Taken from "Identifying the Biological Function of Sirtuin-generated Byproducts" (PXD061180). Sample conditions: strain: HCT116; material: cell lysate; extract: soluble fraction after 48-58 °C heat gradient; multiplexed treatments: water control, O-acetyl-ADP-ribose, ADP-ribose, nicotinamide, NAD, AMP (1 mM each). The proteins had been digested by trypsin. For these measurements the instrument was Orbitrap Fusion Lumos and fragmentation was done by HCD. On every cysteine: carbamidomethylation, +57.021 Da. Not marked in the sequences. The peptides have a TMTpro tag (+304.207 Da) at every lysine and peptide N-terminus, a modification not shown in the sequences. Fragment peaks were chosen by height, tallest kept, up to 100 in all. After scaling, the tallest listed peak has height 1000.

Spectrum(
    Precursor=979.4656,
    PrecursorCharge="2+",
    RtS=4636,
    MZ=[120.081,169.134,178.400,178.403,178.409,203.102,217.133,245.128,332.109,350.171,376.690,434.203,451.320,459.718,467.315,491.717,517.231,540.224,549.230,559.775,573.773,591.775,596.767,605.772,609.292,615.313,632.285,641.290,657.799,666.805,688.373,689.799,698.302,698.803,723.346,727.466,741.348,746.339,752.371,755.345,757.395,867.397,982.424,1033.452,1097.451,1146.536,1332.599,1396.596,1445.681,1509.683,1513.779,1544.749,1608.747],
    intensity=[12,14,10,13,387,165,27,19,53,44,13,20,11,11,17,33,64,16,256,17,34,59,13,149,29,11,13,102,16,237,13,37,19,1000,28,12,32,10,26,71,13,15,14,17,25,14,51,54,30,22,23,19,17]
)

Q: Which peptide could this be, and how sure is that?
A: M(+15.99)YHDDDLADLVFPS
How sure: firm, 99%
Could also be: none

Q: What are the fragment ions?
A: 698.803 is b9++; 203.102 is y2+; 605.772 is b7++; 641.290 is b8++; 755.345 is b10++; 1396.596 is b9+; 1332.599 is b9-CH4SO+; 350.171 is y3+; 689.799 is b9-H2O++; 1445.681 is b10-CH4SO+; 217.133 is internal FP-CO; 752.371 is b3+; 1097.451 is b6+; 1509.683 is b10+; 1544.749 is b11-CH4SO+; 245.128 is internal FP; 1608.747 is b11+; 1033.452 is b6-CH4SO+; 867.397 is b4+; 1146.536 is b7-CH4SO+; 982.424 is b5+; 596.767 is b7-H2O++; 688.373 is b3-CH4SO+; 632.285 is b8-H2O++; 120.081 is F immonium; 615.313 is b2+; 746.339 is b10-H2O++

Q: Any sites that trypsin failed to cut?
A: No site was missed.

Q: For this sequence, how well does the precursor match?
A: Error +3.4 ppm vs. calculated m/z 979.4623.

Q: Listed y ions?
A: y2 and y3.

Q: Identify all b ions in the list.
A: b2, b3, b4, b5, b6, b7, b8, b9, b10 and b11.